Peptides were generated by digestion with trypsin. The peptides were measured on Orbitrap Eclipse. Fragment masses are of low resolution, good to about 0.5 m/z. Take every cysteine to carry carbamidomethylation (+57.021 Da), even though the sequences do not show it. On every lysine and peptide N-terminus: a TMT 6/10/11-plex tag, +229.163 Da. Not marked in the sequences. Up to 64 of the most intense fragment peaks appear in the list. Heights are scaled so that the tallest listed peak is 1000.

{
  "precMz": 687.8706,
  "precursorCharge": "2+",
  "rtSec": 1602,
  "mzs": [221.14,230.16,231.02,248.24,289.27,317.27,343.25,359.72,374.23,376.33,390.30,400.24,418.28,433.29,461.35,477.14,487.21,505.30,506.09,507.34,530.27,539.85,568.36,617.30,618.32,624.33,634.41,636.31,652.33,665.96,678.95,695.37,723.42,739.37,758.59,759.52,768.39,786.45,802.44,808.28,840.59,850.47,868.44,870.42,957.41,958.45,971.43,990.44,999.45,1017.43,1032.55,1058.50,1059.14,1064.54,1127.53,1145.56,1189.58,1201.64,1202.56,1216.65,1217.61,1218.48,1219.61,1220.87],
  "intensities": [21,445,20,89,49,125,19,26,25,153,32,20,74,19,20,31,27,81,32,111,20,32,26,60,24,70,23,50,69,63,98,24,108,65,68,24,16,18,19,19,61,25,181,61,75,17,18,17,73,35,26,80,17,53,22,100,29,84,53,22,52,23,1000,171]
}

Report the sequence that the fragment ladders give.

The precursor's neutral mass is 1373.727 Da, given m/z 687.8706 and charge 2+.

y ladder, read from the C-terminal end, beginning with water plus a proton (19.018):
y1 376.33: +357.31 = K(+229.16)
y2 507.34: +131.01 = M
y3 636.31: +128.97 = E
y4 723.42: +87.11 = S
y5 870.42: +147.00 = F
y6 957.41: +86.99 = S
y7 1058.50: +101.09 = T
From the last y ion to the whole peptide (MH+): 316.23 = S with the terminal +229.16

b ions in order from the N-terminus, measured from a proton (1.007):
b1 317.27: +316.26 = S with the terminal +229.16
b2 418.28: +101.01 = T
b3 505.30: +87.02 = S
b4 652.33: +147.03 = F
b5 739.37: +87.04 = S
b6 868.44: +129.07 = E
b7 999.45: +131.01 = M
Subtract the last b ion from the whole peptide (MH+, less water): 357.27 = K(+229.16)

Sequence matched: STSFSEMK (theoretical mass 1373.727 Da).

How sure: secure, 99%
What each peak is:
* 289.27 = a1
* 317.27 = b1
* 376.33 = y1
* 390.30 = a2
* 400.24 = b2-H2O
* 418.28 = b2
* 487.21 = b3-H2O
* 505.30 = b3
* 507.34 = y2
* 624.33 = a4
* 634.41 = b4-H2O
* 636.31 = y3
* 652.33 = b4
* 678.95 = p-H2O++
* 723.42 = y4
* 739.37 = b5
* 850.47 = b6-H2O
* 868.44 = b6
* 870.42 = y5
* 957.41 = y6
* 958.45 = y6 isotope
* 999.45 = b7
* 1058.50 = y7